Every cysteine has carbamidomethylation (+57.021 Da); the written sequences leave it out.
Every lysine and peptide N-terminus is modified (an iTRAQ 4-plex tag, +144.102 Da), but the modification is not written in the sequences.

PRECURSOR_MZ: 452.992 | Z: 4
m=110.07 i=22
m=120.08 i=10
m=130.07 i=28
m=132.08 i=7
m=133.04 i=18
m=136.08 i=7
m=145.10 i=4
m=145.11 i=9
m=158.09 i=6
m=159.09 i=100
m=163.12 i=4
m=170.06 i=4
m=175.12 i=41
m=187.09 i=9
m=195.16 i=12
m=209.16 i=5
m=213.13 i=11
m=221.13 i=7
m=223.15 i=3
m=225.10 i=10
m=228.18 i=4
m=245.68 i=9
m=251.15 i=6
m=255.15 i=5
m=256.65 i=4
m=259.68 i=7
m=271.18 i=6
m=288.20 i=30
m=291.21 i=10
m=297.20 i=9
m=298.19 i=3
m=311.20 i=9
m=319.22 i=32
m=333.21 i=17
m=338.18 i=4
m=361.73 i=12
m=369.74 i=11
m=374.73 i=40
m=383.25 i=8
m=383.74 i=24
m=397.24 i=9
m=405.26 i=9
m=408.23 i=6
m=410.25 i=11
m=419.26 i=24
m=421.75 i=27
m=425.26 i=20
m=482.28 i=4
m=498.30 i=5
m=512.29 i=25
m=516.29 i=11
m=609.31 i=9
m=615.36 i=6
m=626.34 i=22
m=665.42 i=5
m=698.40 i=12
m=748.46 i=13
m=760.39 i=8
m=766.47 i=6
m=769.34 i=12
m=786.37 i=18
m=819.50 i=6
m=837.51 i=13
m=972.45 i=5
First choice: KTFTAWCNSHLR - 99%
Chemical formula: C75[13C]6H125N23[15N]2O20S
Intensity explained: 66%
Measured neutral mass: 1807.939 Da
Order not fixed by the main ion series: none
Fragment assignments: {"110.07": "imm(H)", "120.08": "imm(F)", "133.04": "imm(C(cam))", "145.11": "tag ion", "158.09": "y1-NH3", "159.09": "imm(W)", "175.12": "y1", "209.16": "b1 2+", "213.13": "y3 2+", "223.15": "int. HL-CO", "225.10": "int. SH", "251.15": "int. HL", "256.65": "y4 2+", "259.68": "b2 2+", "271.18": "y2-NH3", "288.20": "y2", "333.21": "b3 2+", "338.18": "int. SHL", "374.73": "b4-H2O 2+", "383.74": "b4 2+", "408.23": "y3-NH3", "410.25": "b5-H2O 2+", "419.26": "b5 2+", "425.26": "y3", "512.29": "y4", "609.31": "y5-NH3", "626.34": "y5", "665.42": "b3", "748.46": "b4-H2O", "766.47": "b4", "769.34": "y6-NH3", "786.37": "y6", "819.50": "b5-H2O", "837.51": "b5", "972.45": "y7"}

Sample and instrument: Organism(s): Mus musculus. Recorded for this sample: material: sperm; itraq mix: Cmtm4 knockout and wild type. Cleavage enzyme: trypsin. MS instrument: Q Exactive.